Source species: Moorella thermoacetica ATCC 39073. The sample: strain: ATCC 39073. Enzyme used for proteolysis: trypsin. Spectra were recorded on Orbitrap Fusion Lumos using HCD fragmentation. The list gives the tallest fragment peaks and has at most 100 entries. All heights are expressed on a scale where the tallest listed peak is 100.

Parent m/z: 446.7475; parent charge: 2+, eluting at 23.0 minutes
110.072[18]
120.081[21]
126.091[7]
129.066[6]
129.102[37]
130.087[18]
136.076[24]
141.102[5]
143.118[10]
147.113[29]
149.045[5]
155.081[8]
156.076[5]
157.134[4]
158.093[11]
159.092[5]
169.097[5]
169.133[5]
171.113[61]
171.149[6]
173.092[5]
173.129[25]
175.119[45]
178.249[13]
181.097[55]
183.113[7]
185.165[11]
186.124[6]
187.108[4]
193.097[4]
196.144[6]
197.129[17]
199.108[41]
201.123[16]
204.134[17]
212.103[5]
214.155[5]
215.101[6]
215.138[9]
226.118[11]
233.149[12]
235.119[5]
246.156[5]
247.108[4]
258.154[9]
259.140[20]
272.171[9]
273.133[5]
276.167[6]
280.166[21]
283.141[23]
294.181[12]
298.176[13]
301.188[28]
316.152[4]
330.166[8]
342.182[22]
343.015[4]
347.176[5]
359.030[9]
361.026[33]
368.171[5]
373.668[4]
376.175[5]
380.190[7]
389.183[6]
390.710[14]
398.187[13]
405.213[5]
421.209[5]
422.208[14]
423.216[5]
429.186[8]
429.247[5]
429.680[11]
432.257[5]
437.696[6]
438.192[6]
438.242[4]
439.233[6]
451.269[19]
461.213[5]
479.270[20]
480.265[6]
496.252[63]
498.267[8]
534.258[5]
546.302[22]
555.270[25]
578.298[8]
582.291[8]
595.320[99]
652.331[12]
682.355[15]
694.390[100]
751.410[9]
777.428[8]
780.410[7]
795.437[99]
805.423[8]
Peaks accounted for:
175.12	y1
276.17	y2
439.23	y3
496.25	y4
595.32	y5
694.39	y6
795.44	y7
199.11	b2
298.18	b3
158.09	y1-17
258.15	y2-18
259.14	y2-17
422.21	y3-17
578.30	y5-17
777.43	y7-18
181.10	b2-18
280.17	b3-18
171.11	a2
173.13	internal TV-28
183.11	internal TV-18
201.12	internal TV
421.21	internal VGYT
136.08	Imm-Y
Assignment: PTVVGYTR (0.99)
Mods: none | Molecular formula: C40H65N11O12 | Monoisotopic mass: 891.4814 Da | Precursor mass error: -1.1 ppm | Intensity explained: 49% | Bond coverage: 7 of 7 | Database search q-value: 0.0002 | Stretches of unproven order: none